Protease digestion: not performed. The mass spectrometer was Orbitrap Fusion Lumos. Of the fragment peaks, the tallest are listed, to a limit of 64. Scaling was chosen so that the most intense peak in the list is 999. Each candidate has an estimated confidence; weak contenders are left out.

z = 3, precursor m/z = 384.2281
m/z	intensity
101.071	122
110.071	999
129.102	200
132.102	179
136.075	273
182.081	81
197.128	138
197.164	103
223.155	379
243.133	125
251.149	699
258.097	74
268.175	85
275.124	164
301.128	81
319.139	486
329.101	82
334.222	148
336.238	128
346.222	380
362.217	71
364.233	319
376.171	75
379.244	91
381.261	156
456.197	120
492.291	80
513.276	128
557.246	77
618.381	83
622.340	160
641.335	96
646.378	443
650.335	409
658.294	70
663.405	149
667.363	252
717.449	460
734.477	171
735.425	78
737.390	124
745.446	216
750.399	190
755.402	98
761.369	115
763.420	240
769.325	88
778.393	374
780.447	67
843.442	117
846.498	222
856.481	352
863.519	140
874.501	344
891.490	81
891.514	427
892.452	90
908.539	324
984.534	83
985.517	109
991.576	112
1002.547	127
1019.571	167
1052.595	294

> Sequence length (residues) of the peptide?
Number of residues: 9.

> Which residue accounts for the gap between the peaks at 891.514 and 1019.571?
The interval measures 128.057 and matches glutamine (Q), residue mass 128.059.

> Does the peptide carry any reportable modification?
No, none to report.

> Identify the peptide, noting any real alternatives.
  KLHQRVEQL, probability 99%

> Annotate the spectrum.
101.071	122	immonium Q
110.071	999	immonium H
129.102	200	unassigned
132.102	179	y1+
136.075	273	unassigned
182.081	81	unassigned
197.128	138	unassigned
197.164	103	unassigned
223.155	379	unassigned
243.133	125	y2-NH3+
251.149	699	unassigned
258.097	74	unassigned
268.175	85	unassigned
275.124	164	unassigned
301.128	81	unassigned
319.139	486	unassigned
329.101	82	unassigned
334.222	148	unassigned
336.238	128	unassigned
346.222	380	unassigned
362.217	71	b3-NH3+
364.233	319	unassigned
376.171	75	unassigned
379.244	91	b3+
381.261	156	unassigned
456.197	120	unassigned
492.291	80	unassigned
513.276	128	int(QRVE)
557.246	77	unassigned
618.381	83	unassigned
622.340	160	unassigned
641.335	96	unassigned
646.378	443	b5-NH3+
650.335	409	unassigned
658.294	70	unassigned
663.405	149	b5+
667.363	252	unassigned
717.449	460	unassigned
734.477	171	unassigned
735.425	78	unassigned
737.390	124	unassigned
745.446	216	b6-NH3+
750.399	190	unassigned
755.402	98	y6-NH3+
761.369	115	unassigned
763.420	240	unassigned
769.325	88	unassigned
778.393	374	unassigned
780.447	67	unassigned
843.442	117	unassigned
846.498	222	unassigned
856.481	352	unassigned
863.519	140	a7+
874.501	344	unassigned
891.490	81	unassigned
891.514	427	b7+
892.452	90	unassigned
908.539	324	unassigned
984.534	83	unassigned
985.517	109	unassigned
991.576	112	a8+
1002.547	127	b8-NH3+
1019.571	167	b8+
1052.595	294	unassigned
Probably co-isolated: HLIQTTHHY [z=3] - 182.081 (y1+) | 251.149 (b2+) | 319.139 (y2+) | 364.233 (b3+) | 456.197 (y3+) | 492.291 (b4+) | 557.246 (y4+) | 658.294 (y5+)